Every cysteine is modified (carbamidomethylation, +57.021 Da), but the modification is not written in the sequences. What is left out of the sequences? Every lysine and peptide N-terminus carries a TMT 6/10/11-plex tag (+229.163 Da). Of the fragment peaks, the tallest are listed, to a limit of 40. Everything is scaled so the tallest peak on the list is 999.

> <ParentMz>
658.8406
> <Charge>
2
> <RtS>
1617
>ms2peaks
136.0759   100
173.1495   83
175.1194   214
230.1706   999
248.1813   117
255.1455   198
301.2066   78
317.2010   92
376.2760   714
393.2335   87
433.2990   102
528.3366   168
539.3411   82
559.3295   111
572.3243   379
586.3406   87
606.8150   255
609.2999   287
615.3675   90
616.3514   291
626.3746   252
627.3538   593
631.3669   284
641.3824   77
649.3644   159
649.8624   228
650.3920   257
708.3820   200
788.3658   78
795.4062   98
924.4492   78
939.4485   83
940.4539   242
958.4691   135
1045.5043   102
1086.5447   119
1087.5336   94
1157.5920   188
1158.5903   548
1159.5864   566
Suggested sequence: YLSDSYSPR
ID confidence: 0.99
Mods: only the fixed ones
Elemental formula: C56[13C]4H90N13[15N]O19
Monoisotopic mass: 1315.6611 Da
Explained intensity: 31%
Cleavages seen: 6 of 8
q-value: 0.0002
From protein: Conserved oligomeric Golgi complex subunit 7 (Cog7, Q3T1G7)
Location: 500-508
Protein's organism: Rattus norvegicus
Precursor neutral mass: 1315.667 Da
Peak identities: {"230.1706": "tag ion", "609.2999": "y5", "940.4539": "b6-18", "175.1194": "y1", "708.3820": "b4", "255.1455": "y2-17", "958.4691": "b6", "1045.5043": "b7", "136.0759": "imm. Y", "795.4062": "b5", "393.2335": "b1", "924.4492": "y8"}

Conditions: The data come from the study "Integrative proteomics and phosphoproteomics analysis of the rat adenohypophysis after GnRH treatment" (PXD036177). Source organism: Rattus norvegicus. Sample details: material: adenohypophysis; multiplexed conditions: negative control and GnRH (gonadorelin) treated. Protein cleavage by trypsin. Peptides were fragmented with HCD and the spectra were recorded on Q Exactive HF.